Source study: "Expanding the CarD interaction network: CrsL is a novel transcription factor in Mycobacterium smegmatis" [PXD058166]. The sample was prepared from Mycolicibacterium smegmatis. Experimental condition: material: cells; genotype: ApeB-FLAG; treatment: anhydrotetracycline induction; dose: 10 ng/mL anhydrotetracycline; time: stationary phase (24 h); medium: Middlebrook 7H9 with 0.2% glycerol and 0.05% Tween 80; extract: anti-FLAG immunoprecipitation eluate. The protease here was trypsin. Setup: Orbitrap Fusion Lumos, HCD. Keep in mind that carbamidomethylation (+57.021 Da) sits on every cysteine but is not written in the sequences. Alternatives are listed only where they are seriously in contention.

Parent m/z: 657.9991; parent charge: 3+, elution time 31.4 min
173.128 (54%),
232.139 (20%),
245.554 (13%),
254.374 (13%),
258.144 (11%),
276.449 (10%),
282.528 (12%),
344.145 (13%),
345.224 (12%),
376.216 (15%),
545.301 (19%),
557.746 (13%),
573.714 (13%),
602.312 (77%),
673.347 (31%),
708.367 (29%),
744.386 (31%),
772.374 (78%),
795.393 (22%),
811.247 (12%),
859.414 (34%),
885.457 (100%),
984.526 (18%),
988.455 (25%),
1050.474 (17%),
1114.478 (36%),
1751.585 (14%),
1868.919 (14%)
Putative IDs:
1) RMQADGLIVEDAAPEGATK (90%)
Elemental formula: C82H138N24O30S | Calculated mass: 1970.9731 Da | Precursor error: +1.2 ppm | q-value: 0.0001 | Neutral mass: 1970.975 Da
Interpreted peaks:
173.128 (54%) (n/a),
232.139 (20%) (n/a),
245.554 (13%) (n/a),
254.374 (13%) (n/a),
258.144 (11%) (n/a),
276.449 (10%) (n/a),
282.528 (12%) (n/a),
344.145 (13%) (internal-VED),
345.224 (12%) (n/a),
376.216 (15%) (y4+),
545.301 (19%) (n/a),
557.746 (13%) (n/a),
573.714 (13%) (n/a),
602.312 (77%) (y6+),
673.347 (31%) (y7+),
708.367 (29%) (n/a),
744.386 (31%) (y8+),
772.374 (78%) (b7+),
795.393 (22%) (n/a),
811.247 (12%) (n/a),
859.414 (34%) (y9+),
885.457 (100%) (b8+),
984.526 (18%) (b9+),
988.455 (25%) (y10+),
1050.474 (17%) (n/a),
1114.478 (36%) (n/a),
1751.585 (14%) (n/a),
1868.919 (14%) (n/a)